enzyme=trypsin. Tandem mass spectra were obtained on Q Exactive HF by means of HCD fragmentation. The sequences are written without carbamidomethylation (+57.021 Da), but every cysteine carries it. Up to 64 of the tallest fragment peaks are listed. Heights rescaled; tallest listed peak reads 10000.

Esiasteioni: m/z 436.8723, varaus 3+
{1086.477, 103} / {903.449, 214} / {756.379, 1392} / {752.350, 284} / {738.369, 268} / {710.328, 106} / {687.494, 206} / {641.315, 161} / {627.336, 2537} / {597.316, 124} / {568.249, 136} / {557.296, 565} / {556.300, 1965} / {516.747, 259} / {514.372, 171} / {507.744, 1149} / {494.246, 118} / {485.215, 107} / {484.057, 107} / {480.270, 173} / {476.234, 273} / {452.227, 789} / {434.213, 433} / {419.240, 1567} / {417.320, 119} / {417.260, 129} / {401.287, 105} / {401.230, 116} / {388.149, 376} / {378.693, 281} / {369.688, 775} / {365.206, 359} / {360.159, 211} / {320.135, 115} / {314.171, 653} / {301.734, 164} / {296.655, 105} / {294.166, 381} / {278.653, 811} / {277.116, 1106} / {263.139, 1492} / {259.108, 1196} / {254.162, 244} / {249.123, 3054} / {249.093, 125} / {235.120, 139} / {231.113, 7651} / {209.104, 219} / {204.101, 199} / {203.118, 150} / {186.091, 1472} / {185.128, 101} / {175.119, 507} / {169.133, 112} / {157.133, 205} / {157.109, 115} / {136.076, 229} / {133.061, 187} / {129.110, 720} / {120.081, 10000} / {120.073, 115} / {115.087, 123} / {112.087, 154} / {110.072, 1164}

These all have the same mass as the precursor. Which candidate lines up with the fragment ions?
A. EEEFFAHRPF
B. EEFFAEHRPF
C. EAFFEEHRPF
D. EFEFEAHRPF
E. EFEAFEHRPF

It is D, EFEFEAHRPF.

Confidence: 99%
Annotation: y2+ +PF = 263.139; y3+ +R = 419.240; y4+ +H = 556.300; y4++ = 278.653; y5+ +A = 627.336; y5++ = 314.171; y6+ +E = 756.379; y6++ = 378.693; y7+ +F = 903.449; y7++ = 452.227; y8++ +E = 516.747; b2+ +EF = 277.116; y3-H2O+ = 401.230; y6-H2O+ = 738.369; y6-H2O++ = 369.688; y8-H2O++ = 507.744; b2-H2O+ = 259.108; b3-H2O+ = 388.149; a2+ = 249.123; int AH = 209.104; int RP = 254.162; int HR = 294.166; int AHR = 365.206; int FEAH = 485.215; int EAHR = 494.246; Imm-H = 110.072; Imm-R-NH3 = 112.087; Imm-F = 120.081